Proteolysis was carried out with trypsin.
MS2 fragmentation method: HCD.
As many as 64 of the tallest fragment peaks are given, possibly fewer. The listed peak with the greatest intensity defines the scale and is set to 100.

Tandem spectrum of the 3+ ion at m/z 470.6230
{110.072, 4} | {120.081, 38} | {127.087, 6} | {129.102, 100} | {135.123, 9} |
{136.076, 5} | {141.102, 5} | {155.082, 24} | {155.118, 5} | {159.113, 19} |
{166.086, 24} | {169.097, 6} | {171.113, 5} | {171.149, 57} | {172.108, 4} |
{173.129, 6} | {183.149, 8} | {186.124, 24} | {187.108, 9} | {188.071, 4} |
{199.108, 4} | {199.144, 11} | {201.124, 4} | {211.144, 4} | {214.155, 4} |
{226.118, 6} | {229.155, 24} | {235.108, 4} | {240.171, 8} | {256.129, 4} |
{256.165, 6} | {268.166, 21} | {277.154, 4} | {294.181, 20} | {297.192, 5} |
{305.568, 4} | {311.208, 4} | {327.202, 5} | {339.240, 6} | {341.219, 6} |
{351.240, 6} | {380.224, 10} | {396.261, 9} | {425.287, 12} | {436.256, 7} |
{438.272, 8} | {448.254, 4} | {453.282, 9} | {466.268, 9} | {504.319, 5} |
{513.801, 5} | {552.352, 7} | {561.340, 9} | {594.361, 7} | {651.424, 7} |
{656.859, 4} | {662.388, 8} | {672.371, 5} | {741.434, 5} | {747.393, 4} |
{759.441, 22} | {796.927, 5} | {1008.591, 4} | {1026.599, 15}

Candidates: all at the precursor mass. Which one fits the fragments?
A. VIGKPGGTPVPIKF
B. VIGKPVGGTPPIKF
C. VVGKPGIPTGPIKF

C, which is VVGKPGIPTGPIKF. The number of matched b and y ions is 4 for A, 6 for B and 12 for C.

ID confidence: high, 99%
Matched peaks:
- a2, 171.149
- immonium F, 120.081
- y1, 166.086
- y7, 759.441
- internal PGI, 268.166
- y2, 294.181
- y10, 1026.599
- b2, 199.144
- y7^2, 380.224
- y5, 561.340
- internal PGIPT, 466.268
- internal KPGI, 396.261
- y6, 662.388
- internal PTGPIK, 594.361
- b7, 651.424
- b3, 256.165
- internal PIK, 339.240
- y4, 504.319
- y7-H2O, 741.434
- y10^2, 513.801
- internal PTG, 256.129
- y2-NH3, 277.154
- y10-H2O, 1008.591